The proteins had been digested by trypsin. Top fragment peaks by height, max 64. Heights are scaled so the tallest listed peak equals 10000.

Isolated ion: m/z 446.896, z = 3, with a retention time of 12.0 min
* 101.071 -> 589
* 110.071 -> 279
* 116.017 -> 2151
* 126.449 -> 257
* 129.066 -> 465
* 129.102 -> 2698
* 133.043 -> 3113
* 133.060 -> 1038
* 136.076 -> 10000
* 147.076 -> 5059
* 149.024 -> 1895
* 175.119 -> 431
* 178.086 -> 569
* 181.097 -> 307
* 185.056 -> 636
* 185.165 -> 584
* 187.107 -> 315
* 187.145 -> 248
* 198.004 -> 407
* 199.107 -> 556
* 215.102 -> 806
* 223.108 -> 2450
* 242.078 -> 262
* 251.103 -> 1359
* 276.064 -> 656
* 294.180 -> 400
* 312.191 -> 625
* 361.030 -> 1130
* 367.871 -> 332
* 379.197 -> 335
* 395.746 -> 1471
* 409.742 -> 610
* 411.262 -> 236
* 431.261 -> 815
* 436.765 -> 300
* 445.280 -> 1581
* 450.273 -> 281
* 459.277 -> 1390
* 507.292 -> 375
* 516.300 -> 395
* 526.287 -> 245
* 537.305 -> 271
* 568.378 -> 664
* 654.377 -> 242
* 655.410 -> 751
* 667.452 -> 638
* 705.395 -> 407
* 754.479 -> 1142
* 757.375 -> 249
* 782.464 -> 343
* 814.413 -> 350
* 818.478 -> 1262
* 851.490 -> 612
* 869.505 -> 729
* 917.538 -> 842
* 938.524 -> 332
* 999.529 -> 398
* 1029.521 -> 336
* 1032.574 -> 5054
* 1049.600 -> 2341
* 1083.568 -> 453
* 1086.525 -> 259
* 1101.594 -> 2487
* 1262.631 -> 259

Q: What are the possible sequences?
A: YSKKPTIVDC[Carbamidomethyl]GA
Est. probability: 0.99

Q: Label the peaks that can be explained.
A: y2-H2O at 129.066 | imm(C(cam)) at 133.043 | imm(Y) at 136.076 | y2 at 147.076 | b3-H2O(2+) at 181.097 | internal VD-CO at 187.107 | internal PT at 199.107 | internal VD at 215.102 | a2 at 223.108 | b2 at 251.103 | internal DC[Carbamidomethyl] at 276.064 | internal PTI-H2O at 294.180 | internal PTI at 312.191 | b3 at 379.197 | b7(2+) at 409.742 | internal PTIV at 411.262 | b8-H2O(2+) at 450.273 | b8(2+) at 459.277 | b4 at 507.292 | internal PTIVD at 526.287 | b6 at 705.395 | b7 at 818.478 | b8 at 917.538 | b9 at 1032.574

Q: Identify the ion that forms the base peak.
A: Assignment for m/z 136.076: imm(Y), i.e. the immonium ion of tyrosine.